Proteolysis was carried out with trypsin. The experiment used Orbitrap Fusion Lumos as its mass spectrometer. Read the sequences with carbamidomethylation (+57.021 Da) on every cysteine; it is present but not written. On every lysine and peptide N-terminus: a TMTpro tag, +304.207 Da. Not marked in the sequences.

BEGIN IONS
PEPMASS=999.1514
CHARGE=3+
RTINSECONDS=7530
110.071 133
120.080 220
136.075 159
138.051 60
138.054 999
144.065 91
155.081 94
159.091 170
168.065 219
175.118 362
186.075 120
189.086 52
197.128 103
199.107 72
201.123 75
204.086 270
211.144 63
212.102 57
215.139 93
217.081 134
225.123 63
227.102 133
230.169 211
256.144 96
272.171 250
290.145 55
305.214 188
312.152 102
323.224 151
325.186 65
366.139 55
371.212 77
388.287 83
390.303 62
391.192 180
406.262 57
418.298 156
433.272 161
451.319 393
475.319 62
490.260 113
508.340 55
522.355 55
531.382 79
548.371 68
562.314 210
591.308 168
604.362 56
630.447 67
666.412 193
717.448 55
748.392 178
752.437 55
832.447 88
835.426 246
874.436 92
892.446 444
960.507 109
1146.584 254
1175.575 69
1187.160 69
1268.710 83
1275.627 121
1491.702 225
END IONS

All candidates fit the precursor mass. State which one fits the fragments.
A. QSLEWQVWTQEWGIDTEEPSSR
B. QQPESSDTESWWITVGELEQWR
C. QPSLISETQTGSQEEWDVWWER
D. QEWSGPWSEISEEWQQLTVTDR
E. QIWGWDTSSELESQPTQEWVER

QEWSGPWSEISEEWQQLTVTDR, candidate D. The counts of b and y ions that match are 2 for A, 2 for B, 2 for C, 16 for D and 2 for E.

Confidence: confident, 99%
Fragment matches:
m/z 175.118: y1
m/z 290.145: y2
m/z 391.192: y3
m/z 490.260: y4
m/z 591.308: y5
m/z 832.447: y7
m/z 960.507: y8
m/z 1146.584: y9
m/z 1275.627: y10
m/z 1491.702: y12
m/z 433.272: b1
m/z 562.314: b2
m/z 748.392: b3
m/z 835.426: b4
m/z 892.446: b5
m/z 1175.575: b7
m/z 874.436: b5-H2O
m/z 159.091: W immonium
m/z 305.214: intact tag